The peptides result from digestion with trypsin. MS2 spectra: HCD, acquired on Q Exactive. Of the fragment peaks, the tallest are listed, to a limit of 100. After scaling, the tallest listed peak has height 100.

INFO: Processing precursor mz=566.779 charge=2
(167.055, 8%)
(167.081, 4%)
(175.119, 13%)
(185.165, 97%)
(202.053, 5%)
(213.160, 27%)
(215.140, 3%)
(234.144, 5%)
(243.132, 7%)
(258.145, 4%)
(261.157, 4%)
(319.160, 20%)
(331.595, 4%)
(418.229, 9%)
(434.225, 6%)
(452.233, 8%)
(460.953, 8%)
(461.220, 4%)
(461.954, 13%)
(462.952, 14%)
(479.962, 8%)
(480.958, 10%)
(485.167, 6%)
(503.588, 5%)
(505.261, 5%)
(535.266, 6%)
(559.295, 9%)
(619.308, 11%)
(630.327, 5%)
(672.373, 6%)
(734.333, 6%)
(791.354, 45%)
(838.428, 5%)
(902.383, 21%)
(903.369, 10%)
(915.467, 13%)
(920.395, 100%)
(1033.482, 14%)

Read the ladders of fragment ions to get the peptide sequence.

For the precursor at m/z 566.779 in charge state 2+, the neutral mass is 1131.543 Da.

y ladder, read from the C-terminal end, beginning with water plus a proton (19.018):
y 319.160: +300.142 = a gap that fits H + Y, or N + W (order open)
y 418.229: +99.069 = V
y 505.261: +87.032 = S
y 619.308: +114.047 = N
y 734.333: +115.025 = D
y 791.354: +57.021 = G
y 920.395: +129.041 = E
y 1033.482: +113.087 = L/I
Delta mass, final y ion to intact peptide (MH+): 99.07 = V

Reading, N- to C-terminus: VLEGDNSV<300.142> (unresolved stretches are given as masses). L is written for L/I.

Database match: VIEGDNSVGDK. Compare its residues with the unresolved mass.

GDK accounts for the 300.142 gap (calc. 300.143).
The peptide's calculated mass is 1131.541 Da.

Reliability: 0.99
Annotation:
mz,ion
920.395,y9
185.165,a2
791.354,y8
213.160,b2
902.383,y9-H2O
319.160,y3
1033.482,y10
619.308,y6
903.369,y9-NH3
418.229,y4
243.132,int. IE
734.333,y7
505.261,y5
215.140,int. IE-CO